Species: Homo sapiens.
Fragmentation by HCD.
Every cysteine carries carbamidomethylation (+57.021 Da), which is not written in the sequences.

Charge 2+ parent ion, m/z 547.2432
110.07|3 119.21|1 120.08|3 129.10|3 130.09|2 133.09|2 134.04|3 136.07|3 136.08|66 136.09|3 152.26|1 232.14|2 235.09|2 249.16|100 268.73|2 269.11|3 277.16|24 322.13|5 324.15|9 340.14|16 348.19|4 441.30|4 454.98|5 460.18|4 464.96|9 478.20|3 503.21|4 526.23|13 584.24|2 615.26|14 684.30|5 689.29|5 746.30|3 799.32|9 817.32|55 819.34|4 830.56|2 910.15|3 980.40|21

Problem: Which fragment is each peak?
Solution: 110.07 immonium H, 134.04 y1+, 136.08 immonium Y, 235.09 y2+, 249.16 a2+, 269.11 internal MH, 277.16 b2+, 324.15 internal HW, 340.14 internal AMH, 348.19 b3+, 460.18 y4-H2O+, 478.20 y4+, 503.21 internal YAMH, 526.23 internal AMHW, 615.26 y5+, 746.30 y6+, 799.32 y7-H2O+, 817.32 y7+, 980.40 y8+

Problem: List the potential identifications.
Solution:
#1 IYAMHWGTD, probability 99%

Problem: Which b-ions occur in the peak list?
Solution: b2 and b3.

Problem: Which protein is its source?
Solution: Guanine nucleotide-binding protein G(I)/G(S)/G(T) subunit beta-2 (GNB2, P62879), residues 58 to 66 (not unique: other genes encoding it, 1).

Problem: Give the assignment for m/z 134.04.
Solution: The signal at m/z 134.04 is annotated y1+: the last residue (D), charge 1+.